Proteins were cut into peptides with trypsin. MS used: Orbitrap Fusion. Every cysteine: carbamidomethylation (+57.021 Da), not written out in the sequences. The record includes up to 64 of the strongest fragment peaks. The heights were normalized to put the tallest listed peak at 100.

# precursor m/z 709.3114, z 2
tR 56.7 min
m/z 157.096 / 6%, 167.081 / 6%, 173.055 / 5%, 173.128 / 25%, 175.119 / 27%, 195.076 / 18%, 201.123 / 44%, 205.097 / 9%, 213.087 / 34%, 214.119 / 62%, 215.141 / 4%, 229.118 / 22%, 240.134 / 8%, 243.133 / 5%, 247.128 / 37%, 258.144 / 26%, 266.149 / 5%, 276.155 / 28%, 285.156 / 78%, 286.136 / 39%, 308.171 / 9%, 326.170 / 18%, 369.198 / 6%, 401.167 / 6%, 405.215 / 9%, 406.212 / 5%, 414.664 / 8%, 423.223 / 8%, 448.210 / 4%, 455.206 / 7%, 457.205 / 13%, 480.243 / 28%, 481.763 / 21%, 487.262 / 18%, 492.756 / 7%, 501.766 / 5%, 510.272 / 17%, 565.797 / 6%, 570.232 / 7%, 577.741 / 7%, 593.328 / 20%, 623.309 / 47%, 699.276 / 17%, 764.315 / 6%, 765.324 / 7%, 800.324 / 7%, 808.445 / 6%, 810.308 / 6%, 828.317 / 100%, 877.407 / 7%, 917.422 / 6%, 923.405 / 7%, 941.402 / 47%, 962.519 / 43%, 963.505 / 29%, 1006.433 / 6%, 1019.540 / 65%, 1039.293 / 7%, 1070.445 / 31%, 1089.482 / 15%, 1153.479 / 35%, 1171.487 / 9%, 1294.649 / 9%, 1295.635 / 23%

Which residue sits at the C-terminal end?
Glutamate (E)

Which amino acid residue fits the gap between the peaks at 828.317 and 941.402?
The peaks are 113.085 apart, matching leucine or isoleucine (L/I) with residue mass 113.084.

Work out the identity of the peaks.
y(2) 247.128
b(3) 308.171
b(4) 455.206
b(5) 570.232
b(6) 699.276
b(7) 828.317
b(7)^2 414.664
b(8) 941.402
b(9) 1070.445
b(10) 1171.487
y(2)-H2O 229.118
b(7)-CH4SO 764.315
b(7)-H2O 810.308
b(8)-CH4SO 877.407
b(10)-H2O 1153.479
a(7) 800.324

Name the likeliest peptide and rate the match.
VAHM[Oxidation]DEEIETVE
Assignment confidence: 99%
Other contenders: n/a